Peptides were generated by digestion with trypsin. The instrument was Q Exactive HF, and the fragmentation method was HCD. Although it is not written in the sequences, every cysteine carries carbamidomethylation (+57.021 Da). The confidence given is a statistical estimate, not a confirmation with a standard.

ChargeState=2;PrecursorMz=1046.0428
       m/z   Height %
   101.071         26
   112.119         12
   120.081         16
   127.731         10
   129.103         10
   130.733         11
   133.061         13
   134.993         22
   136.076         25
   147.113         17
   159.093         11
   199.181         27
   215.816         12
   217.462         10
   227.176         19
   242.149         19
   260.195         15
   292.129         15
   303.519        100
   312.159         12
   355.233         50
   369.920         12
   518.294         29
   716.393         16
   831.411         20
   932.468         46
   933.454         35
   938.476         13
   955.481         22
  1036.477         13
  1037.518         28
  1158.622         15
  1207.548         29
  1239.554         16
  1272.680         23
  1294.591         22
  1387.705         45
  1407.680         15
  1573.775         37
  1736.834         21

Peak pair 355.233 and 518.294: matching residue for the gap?
Observed difference: 163.061. Matching residue: tyrosine (Y). Residue mass: 163.063.

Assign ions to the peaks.
147.113 (y1), 260.195 (y2), 716.393 (y6), 831.411 (y7), 932.468 (y8), 1158.622 (y10), 1272.680 (y11), 1387.705 (y12), 1573.775 (y13), 1736.834 (y14), 227.176 (b2), 355.233 (b3), 518.294 (b4), 933.454 (b7), 129.103 (y1-H2O), 199.181 (a2), 1037.518 (precursor-NH3++), 242.149 (internal IQ), 292.129 (internal QY), 101.071 (Imm-Q), 136.076 (Imm-Y), 159.093 (Imm-W)

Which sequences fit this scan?
* IIQYWDNLLTDDNQVLK - almost certain, 99%

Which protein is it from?
ABC transporter substrate-binding protein (KB449_22785, A0ABT6TLQ8, Cohnella hashimotonis), residues 386 to 402.

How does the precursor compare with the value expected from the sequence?
Computed m/z 1046.0415, giving +1.3 ppm error.

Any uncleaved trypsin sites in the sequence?
No.